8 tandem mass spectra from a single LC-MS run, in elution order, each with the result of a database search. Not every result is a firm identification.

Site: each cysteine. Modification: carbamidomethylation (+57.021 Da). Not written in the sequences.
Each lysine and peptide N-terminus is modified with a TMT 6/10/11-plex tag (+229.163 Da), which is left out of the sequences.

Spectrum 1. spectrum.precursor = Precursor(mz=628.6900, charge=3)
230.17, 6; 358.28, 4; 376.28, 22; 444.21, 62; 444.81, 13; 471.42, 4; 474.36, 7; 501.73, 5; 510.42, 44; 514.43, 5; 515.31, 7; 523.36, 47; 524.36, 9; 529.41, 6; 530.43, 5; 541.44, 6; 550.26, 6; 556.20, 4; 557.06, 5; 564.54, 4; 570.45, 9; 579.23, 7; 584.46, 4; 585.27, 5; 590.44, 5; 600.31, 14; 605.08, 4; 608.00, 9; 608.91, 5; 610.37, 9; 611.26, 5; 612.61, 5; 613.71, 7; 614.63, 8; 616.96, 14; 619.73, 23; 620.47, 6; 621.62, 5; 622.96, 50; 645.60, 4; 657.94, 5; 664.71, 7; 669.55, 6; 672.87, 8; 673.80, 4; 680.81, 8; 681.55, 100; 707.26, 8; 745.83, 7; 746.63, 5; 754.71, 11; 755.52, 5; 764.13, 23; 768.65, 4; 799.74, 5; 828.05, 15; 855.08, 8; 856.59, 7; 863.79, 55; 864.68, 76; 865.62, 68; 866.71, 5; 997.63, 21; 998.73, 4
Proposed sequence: no confident match
Precursor neutral mass: 1883.048 Da

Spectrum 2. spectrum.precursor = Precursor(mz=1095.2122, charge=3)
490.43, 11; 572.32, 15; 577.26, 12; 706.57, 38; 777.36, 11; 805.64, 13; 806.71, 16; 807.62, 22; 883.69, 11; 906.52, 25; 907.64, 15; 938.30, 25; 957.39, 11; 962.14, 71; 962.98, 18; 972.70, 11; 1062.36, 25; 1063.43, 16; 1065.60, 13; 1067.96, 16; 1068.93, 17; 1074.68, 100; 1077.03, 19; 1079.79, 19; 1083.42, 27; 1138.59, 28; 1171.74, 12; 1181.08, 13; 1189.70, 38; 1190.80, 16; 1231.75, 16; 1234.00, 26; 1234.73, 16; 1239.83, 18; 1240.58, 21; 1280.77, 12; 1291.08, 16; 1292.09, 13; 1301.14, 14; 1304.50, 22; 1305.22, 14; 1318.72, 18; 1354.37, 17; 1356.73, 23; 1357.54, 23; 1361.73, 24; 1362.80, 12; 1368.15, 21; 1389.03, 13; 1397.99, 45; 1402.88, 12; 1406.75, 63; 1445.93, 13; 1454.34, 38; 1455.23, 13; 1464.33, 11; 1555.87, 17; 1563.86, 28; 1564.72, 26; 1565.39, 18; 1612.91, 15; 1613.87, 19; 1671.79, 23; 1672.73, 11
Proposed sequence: not identified
Precursor neutral mass: 3282.615 Da

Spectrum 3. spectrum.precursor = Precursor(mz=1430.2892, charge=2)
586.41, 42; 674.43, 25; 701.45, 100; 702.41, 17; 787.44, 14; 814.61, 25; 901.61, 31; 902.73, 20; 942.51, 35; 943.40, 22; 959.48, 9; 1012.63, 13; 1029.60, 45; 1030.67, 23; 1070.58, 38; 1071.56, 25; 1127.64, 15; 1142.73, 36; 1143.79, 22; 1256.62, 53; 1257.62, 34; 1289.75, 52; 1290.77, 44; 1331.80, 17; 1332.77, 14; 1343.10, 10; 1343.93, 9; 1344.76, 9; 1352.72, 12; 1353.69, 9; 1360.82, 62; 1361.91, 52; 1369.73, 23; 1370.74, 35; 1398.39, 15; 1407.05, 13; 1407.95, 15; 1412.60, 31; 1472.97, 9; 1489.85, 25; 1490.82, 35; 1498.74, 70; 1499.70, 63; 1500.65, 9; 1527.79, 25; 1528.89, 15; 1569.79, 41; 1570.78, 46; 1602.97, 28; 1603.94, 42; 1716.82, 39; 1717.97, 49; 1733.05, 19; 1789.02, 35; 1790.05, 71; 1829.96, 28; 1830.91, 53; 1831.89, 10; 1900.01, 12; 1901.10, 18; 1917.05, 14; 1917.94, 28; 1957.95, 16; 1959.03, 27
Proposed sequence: GAIDDLQQGELEAFIQNLNLAK picked at isotope +1
Certainty: confident, 98%
Molecular formula: C121[13C]8H210N30[15N]2O40; Calculated monoisotopic mass: 2857.5591 Da; Backbone bonds with an ion: 15 of 21; Source protein: CCAAT/enhancer-binding protein zeta (CEBPZ, Q03701); Species: Homo sapiens; Precursor neutral mass: 2858.564 Da (M+1 peak)
Fragment matches:
586.41: b4
674.43: y4
701.45: b5
702.41: b5 M+1
787.44: y5
814.61: b6
901.61: y6
902.73: y6 M+1
942.51: b7
943.40: b7 M+1
1012.63: y7-NH3
1029.60: y7
1030.67: y7 M+1
1070.58: b8
1071.56: b8 M+1
1127.64: b9
1142.73: y8
1143.79: y8 M+1
1256.62: b10
1257.62: b10 M+1
1289.75: y9
1290.77: y9 M+1
1352.72: b11-NH3
1353.69: b11-NH3 M+1
1360.82: y10
1361.91: y10 M+1
1369.73: b11
1489.85: y11
1498.74: b12
1499.70: b12 M+1
1569.79: b13
1570.78: b13 M+1
1602.97: y12
1716.82: b14
1717.97: b14 M+1
1789.02: y14
1829.96: b15
1900.01: y15-NH3
1917.05: y15
1957.95: b16

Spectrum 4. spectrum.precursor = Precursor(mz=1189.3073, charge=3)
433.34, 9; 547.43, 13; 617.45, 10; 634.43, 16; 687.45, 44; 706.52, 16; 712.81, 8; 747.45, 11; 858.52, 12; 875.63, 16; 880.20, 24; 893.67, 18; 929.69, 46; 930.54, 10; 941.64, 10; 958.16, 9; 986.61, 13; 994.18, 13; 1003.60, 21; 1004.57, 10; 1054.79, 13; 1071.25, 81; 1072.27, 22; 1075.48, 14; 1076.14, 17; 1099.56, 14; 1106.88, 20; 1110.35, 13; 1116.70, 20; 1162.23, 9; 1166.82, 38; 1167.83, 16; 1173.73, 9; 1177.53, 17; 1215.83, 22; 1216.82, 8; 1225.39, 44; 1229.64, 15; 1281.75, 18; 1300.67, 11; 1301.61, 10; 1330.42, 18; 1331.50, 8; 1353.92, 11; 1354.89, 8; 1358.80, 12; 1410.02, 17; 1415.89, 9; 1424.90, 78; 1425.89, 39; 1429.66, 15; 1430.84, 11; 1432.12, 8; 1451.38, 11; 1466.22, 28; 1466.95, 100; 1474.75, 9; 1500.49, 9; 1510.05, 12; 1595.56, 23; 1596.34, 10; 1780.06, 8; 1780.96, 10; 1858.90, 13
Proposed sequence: VGETAPPNAYTVTDLVEYSIVIQQLSNGK picked at isotope +1
Certainty: leaning, 70%
Alternatives: VGETAPPN[+0.9840]AYTVTDLVEYSIVIQQLSNGK, doubtful, 10%; something unlisted, doubtful, 20%
The 1 Da shift has two readings: isotope or deamidation.
Precursor neutral mass: 3564.900 Da (M+1 peak)
Fragment matches under the best match:
433.34: y2
547.43: y3
617.45: y4-NH3
634.43: y4
687.45: b5
747.45: y5
858.52: y6-NH3
875.63: y6
880.20: b15++
929.69: b16++
986.61: y7-NH3
994.18: b17++
1003.60: y7
1004.57: y7 M+1
1075.48: b18++
1110.35: b19-H2O++
1116.70: y8
1166.82: b20-H2O++
1215.83: y9
1216.82: y9 M+1
1225.39: b21++
1229.64: b10
1281.75: b22++
1410.02: b24++
1415.89: y11
1429.66: b12
1430.84: b12 M+1
1466.22: b25++ or y25-H2O++
1510.05: b26++
1595.56: b28++

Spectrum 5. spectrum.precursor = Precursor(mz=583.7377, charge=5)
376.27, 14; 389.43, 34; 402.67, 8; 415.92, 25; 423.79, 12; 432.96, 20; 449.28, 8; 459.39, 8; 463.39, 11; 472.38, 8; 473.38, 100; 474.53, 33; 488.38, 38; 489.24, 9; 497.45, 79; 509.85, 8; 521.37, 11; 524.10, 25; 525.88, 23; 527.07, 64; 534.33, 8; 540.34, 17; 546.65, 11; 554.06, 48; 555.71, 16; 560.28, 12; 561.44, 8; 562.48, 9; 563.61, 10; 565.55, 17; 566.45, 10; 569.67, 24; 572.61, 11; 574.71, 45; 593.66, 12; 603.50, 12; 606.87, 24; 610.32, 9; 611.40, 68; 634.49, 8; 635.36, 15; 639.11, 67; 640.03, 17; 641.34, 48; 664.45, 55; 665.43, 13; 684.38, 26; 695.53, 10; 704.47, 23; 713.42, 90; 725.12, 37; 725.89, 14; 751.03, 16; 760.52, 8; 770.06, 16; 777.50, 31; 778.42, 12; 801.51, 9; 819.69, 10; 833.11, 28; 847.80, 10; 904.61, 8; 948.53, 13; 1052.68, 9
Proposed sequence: GYTLLSEGIDEMVGIIYKPK picked at isotope +1
Certainty: confident, 99%
Molecular formula: C126[13C]12H224N25[15N]3O37S; Calculated monoisotopic mass: 2912.6542 Da; Backbone bonds with an ion: 9 of 19; Source protein: U5 small nuclear ribonucleoprotein 200 kDa helicase (SNRNP200, O75643); Species: Homo sapiens; Precursor neutral mass: 2913.652 Da (M+1 peak)
Fragment matches:
376.27: y1
473.38: y2
474.53: y2 M+1
497.45: y4++ or b7++
534.33: b3-NH3
554.06: y5++
639.11: y7++
641.34: y13+++
664.45: b4
665.43: b4 M+1
704.47: b11++
713.42: y15+++
770.06: b12++
777.50: b5
778.42: b5 M+1
819.69: b13++
904.61: b15++

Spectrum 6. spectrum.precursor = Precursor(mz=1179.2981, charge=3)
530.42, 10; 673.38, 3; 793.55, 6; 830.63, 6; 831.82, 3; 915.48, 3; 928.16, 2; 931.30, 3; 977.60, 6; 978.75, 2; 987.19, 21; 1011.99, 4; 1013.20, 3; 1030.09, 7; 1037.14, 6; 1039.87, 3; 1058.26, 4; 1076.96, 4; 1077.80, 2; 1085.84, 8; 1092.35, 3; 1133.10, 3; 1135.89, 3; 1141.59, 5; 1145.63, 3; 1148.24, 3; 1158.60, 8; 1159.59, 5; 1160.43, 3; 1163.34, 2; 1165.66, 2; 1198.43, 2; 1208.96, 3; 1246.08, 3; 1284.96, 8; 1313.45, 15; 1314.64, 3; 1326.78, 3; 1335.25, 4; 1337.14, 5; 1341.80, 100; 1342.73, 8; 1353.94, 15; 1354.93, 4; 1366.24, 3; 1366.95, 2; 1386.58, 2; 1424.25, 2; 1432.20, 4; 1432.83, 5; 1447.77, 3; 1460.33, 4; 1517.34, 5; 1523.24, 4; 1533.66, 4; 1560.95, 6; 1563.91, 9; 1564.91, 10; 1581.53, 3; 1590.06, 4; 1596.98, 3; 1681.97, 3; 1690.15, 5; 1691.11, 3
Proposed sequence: QISDNQILLQELGPGDGIVMAFDNVLQK + a sodium ion in place of a proton (+21.982 Da) (site open)
Certainty: tentative, 40%
Alternatives: something unlisted, tentative, 60%
Precursor neutral mass: 3534.872 Da
Fragment matches:
530.42: a3
673.38: b4
830.63: y5
831.82: y5 M+1
915.48: b6
928.16: y15++
987.19: b16++
1145.63: y8-H2O
1198.43: y20++
1353.94: b23++
1432.20: y24++
1460.33: b25++
1563.91: y12
1564.91: y12 M+1
1590.06: y27++
1681.97: b13

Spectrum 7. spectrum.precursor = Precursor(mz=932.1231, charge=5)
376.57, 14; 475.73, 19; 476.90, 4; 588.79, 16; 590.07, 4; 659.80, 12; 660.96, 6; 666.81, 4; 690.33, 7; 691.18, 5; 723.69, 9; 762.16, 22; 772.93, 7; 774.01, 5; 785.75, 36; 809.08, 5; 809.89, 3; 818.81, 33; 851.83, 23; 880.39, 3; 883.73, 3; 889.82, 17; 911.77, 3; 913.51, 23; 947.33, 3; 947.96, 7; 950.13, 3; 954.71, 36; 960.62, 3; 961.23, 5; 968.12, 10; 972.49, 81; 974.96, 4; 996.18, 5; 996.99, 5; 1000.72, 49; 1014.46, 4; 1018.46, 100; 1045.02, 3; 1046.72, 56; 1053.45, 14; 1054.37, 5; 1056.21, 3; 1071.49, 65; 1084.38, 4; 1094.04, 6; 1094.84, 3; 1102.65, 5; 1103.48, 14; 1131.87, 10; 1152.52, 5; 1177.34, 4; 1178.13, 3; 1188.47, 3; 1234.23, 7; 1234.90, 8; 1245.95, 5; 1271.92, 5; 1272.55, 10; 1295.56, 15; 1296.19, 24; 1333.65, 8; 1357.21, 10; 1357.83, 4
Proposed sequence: IELSVWKDDLTTHAVDAVVN[+0.9840]AANEDLLHGGGLALALVK
Certainty: leaning, 65%
Alternatives: IELSVWKDDLTTHAVDAVVNAANEDLLHGGGLALALVK picked at isotope +1, doubtful, 10%; IELSVWKDDLTTHAVDAVVNAAN[+0.9840]EDLLHGGGLALALVK, doubtful, 5%; something unlisted, doubtful, 20%
Precursor neutral mass: 4655.579 Da
Fragment matches under the best match:
376.57: y1
475.73: y2
476.90: y2 M+1
588.79: y3
659.80: y4
660.96: y4 M+1
772.93: y5
880.39: b11++
889.82: b20+++
913.51: b21+++
1084.38: b15++
1103.48: y20++
1131.87: b27+++
1188.47: y22++
1245.95: y23++
1295.56: y24++
1333.65: b34+++ or b20++

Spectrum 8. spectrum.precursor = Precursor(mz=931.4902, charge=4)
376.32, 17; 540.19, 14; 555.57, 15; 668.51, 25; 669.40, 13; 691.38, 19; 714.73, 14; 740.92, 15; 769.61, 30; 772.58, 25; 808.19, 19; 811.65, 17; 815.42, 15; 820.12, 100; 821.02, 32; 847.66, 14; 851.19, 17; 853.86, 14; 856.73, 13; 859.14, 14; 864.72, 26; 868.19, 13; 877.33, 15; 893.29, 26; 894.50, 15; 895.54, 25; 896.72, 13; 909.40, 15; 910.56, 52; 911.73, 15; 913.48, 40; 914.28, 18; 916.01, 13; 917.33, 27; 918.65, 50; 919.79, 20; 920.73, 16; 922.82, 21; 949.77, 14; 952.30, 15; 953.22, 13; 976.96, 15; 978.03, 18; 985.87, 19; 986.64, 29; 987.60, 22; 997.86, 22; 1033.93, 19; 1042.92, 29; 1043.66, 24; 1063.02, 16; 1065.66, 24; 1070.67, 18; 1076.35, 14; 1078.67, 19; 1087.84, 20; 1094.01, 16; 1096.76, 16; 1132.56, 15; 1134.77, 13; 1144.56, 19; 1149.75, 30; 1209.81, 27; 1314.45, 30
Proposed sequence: ILVNQLSVDDVN[+0.9840]VLTCATGTLSNLTCNNSK
Certainty: tentative, 40%
Alternatives: ILVNQLSVDDVNVLTCATGTLSNLTCNNSK picked at isotope +1, doubtful, 35%; ILVNQLSVDDVNVLTCATGTLSN[+0.9840]LTCNNSK, doubtful, 15%; something unlisted, doubtful, 10%
Source protein: Junction plakoglobin (JUP, P14923); Species: Homo sapiens; Precursor neutral mass: 3721.932 Da
Fragment matches under the best match:
376.32: y1
555.57: b3
691.38: y4
769.61: y12++ or a5
820.12: y13++
910.56: b6
911.73: b6 M+1
918.65: b15-H2O++
997.86: b7
1042.92: y17++ or b17++
1065.66: y7
1078.67: b8-H2O
1096.76: b8
1149.75: y19++
1314.45: y22++

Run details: Organism: Homo sapiens. Digestion was done with trypsin. Recorded with CID fragmentation (instrument: Orbitrap Fusion Lumos). Fragment tolerance: 0.5 m/z.